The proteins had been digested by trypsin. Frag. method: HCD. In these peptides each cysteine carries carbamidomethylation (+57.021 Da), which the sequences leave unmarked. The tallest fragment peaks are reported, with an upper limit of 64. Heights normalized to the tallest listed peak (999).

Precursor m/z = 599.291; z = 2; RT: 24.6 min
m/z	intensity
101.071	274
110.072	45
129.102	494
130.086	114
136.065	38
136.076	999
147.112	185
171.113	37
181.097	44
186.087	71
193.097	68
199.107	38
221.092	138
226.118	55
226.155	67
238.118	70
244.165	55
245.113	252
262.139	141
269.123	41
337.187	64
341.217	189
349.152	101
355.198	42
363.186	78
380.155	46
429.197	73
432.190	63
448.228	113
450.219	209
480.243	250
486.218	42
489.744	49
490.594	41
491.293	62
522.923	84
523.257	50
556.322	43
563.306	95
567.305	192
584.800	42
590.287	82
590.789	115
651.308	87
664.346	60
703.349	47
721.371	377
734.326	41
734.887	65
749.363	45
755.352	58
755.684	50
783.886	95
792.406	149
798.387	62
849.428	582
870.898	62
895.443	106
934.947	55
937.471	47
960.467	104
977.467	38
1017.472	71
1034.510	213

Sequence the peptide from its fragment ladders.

Precursor m/z = 599.291, charge = 2+, neutral mass = 1196.567 Da.

Starting from water plus a proton (19.018), the y series reads from the C-terminus:
y1 147.112: +128.094 = K
y2 262.139: +115.027 = D
y3 363.186: +101.047 = T
y4 450.219: +87.033 = S
y5 563.306: +113.087 = L/I
y6 664.346: +101.040 = T
y7 721.371: +57.025 = G
y8 792.406: +71.035 = A
y9 849.428: +57.022 = G
y11 1034.510: +185.082 = a gap, perhaps A + N, or G + Q
Last y ion to MH+: 163.06 = Y

Reading the b ions from the N-terminus, with a proton (1.007) as the start:
b2 221.092: +220.085 = a gap, perhaps G + Y
b3 349.152: +128.060 = Q

From b 221.092, y 1034.510 and the neutral mass: 57.02 = G

The spectrum is assigned to YGQGAGTLSTDK, calculated mass 1196.567 Da. The mass differences alone cannot distinguish L from I.

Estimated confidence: 0.99
Peak identities: 101.071 immonium Q; 129.102 y1-H2O+; 130.086 y1-NH3+; 136.076 immonium Y; 147.112 y1+; 186.087 GQ internal; 193.097 a2+; 221.092 b2+; 245.113 y2-NH3+; 262.139 y2+; 349.152 b3+; 363.186 y3+; 450.219 y4+; 480.243 y10-H2O++; 563.306 y5+; 590.287 precursor-H2O++; 590.789 precursor-H2O++ isotope; 664.346 y6+; 721.371 y7+; 792.406 y8+; 849.428 y9+; 960.467 y10-NH3+; 1017.472 y11-NH3+; 1034.510 y11+